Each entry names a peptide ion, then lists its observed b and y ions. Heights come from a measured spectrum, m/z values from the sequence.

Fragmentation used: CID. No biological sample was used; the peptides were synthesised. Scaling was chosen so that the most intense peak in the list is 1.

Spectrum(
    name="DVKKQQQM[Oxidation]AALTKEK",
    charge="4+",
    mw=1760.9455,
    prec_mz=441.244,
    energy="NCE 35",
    mz_values=[147.113,169.104,172.102,200.455,215.103,230.478,236.150,243.141,253.153,254.157,276.155,300.179,303.169,334.839,343.198,345.213,345.855,358.518,364.208,382.197,388.541,404.250,428.238,431.227,453.575,454.250,471.293,473.926,496.273,501.755,505.298,516.624,537.274,549.647,572.793,582.308,599.351,618.382,629.335,646.337,689.419,710.385,727.410,743.906,760.456,774.432,808.427,855.468,907.492,1002.504,1073.541],
    intensity_values=[0.10,0.02,0.01,0.02,0.09,0.04,0.01,0.02,0.08,0.01,0.09,0.03,0.03,0.28,0.05,0.05,0.09,0.16,0.04,0.09,0.10,0.44,0.30,0.09,0.08,0.09,0.04,0.21,0.18,0.34,0.72,1.00,0.37,0.14,0.35,0.13,0.01,0.41,0.10,0.03,0.07,0.08,0.02,0.04,0.03,0.01,0.01,0.01,0.01,0.01,0.01],
    assignment=["y1","y4^3","b3^2","b5^3","b2","y6^3","b4^2","b6^3","y4^2","y7^3","y2","b5^2","y8^3","b8^3","b3","y6^2","y9^3","b9^3","b6^2","b10^3","y10^3","y3","b7^2","y11^3","b12^3","y8^2","b4","y12^3","b13^3","b8^2","y4","y13^3","b9^2","y14^3","b10^2","y10^2","b5","y5","b11^2","y11^2","y6","y12^2","b6","b13^2","y7","y13^2","b14^2","b7","y8","b8","b9"]
)

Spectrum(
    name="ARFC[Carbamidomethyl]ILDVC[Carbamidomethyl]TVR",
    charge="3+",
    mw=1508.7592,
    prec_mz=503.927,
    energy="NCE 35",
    mz_values=[175.119,228.146,268.126,268.136,274.187,317.671,324.668,375.184,375.214,375.235,381.210,431.726,438.723,488.258,488.268,535.245,535.266,568.273,568.284,618.797,634.334,641.818,648.329,668.331,749.361,761.413,862.445,876.440,975.508,975.529,1236.586],
    intensity_values=[0.06,0.03,0.11,0.11,0.10,0.25,0.15,0.44,0.44,0.44,0.99,0.24,0.37,1.00,1.00,0.82,0.82,0.26,0.26,0.10,0.20,0.09,0.40,0.10,0.69,0.18,0.12,0.18,0.05,0.05,0.01],
    assignment=["y1","b2","b4^2","y4^2","y2","y5^2","b5^2","y6^2","b3","y3","b6^2","y7^2","b7^2","b8^2","y8^2","b4","y4","b9^2","y9^2","b10^2","y5","y10^2","b5","b11^2","y6","b6","y7","b7","b8","y8","b10"]
)

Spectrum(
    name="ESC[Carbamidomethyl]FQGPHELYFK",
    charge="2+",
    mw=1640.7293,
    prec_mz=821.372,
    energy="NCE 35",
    mz_values=[294.181,377.113,457.245,467.245,524.181,559.785,570.329,593.253,633.319,652.240,674.785,699.371,709.261,713.335,748.319,806.314,836.430,933.483,943.373,990.504,1072.415,1118.563,1185.499,1265.631,1348.563,1425.662,1495.631,1512.694],
    intensity_values=[0.12,0.05,0.20,0.01,0.04,0.02,0.18,0.02,0.13,0.09,0.05,0.15,0.05,0.38,0.09,0.03,0.04,0.30,0.09,1.00,0.14,0.18,0.18,0.17,0.17,0.01,0.13,0.01],
    assignment=["y2","b3","y3","y7^2","b4","y9^2","y4","b10^2","y10^2","b5","b11^2","y5","b6","y11^2","b12^2","b7","y6","y7","b8","y8","b9","y9","b10","y10","b11","y11","b12","y12"]
)

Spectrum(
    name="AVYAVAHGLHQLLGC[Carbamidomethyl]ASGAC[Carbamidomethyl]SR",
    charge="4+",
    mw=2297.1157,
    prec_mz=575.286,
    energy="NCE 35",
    mz_values=[171.113,175.119,211.594,247.113,262.151,275.624,319.140,334.176,340.519,354.658,383.205,385.203,405.213,420.900,422.182,434.674,463.184,477.602,493.219,504.282,510.275,510.582,529.589,530.945,550.240,554.624,576.268,583.635,598.954,602.642,626.321,630.846,637.272,640.298,655.656,679.665,687.388,708.309,710.011,712.378,715.899,765.369,769.399,793.880,795.914,831.433,862.409,868.340,874.949,882.483,903.459,938.978,947.462,982.981,1019.542,1038.446,1062.509,1147.601,1260.685],
    intensity_values=[0.04,0.02,0.04,0.05,0.05,0.06,0.33,0.08,0.02,0.05,0.02,0.04,0.08,0.01,0.45,0.04,0.04,0.07,0.36,0.13,0.14,0.14,0.04,0.32,0.97,0.41,0.01,0.28,0.04,0.16,0.53,0.09,0.56,0.02,0.01,0.10,0.24,0.15,0.14,0.08,0.29,0.02,0.08,0.02,0.78,1.00,0.02,0.01,0.19,0.03,0.24,0.03,0.02,0.01,0.02,0.01,0.01,0.01,0.01],
    assignment=["b2","y1","y3^2","y4^2","y2","y5^2","y6^2","b3","b10^3","y7^2","b11^3","b8^2","b4","b12^3","y3","y8^2","y9^2","b14^3","y4","b5","b10^2","y14^3","y15^3","b15^3","y5","b16^3","y11^2","b17^3","y17^3","b18^3","b19^3","b12^2","y6","y12^2","y19^3","b20^3","b13^2","y7","y20^3","b7","b14^2","y14^2","b8","y15^2","b15^2","b16^2","y16^2","y8","b17^2","b9","b18^2","b19^2","y18^2","y19^2","b10","y10","b21^2","b11","b12"]
)

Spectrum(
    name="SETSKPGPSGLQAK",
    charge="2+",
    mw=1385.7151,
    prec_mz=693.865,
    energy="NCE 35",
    mz_values=[217.082,218.150,318.130,344.169,346.208,350.703,379.214,392.695,405.162,427.740,436.211,459.293,491.788,516.314,521.264,533.257,535.304,585.293,585.828,603.346,620.812,630.309,650.349,687.331,700.399,757.420,784.384,854.473,871.416,928.437,982.568,1041.521,1069.600,1169.580,1170.648,1240.617],
    intensity_values=[0.03,0.01,0.02,0.01,0.01,0.01,0.01,0.01,0.03,0.01,0.01,0.01,0.03,0.02,0.01,0.03,0.02,0.01,0.16,0.01,0.01,0.01,0.01,0.01,0.01,0.03,0.01,1.00,0.01,0.01,0.03,0.02,0.02,0.03,0.02,0.03],
    assignment=["b2","y2","b3","b7^2","y3","y7^2","y8^2","b8^2","b4","y9^2","b9^2","y4","y10^2","y5","b11^2","b5","y11^2","b12^2","y12^2","y6","b13^2","b6","y13^2","b7","y7","y8","b8","y9","b9","b10","y10","b11","y11","b12","y12","b13"]
)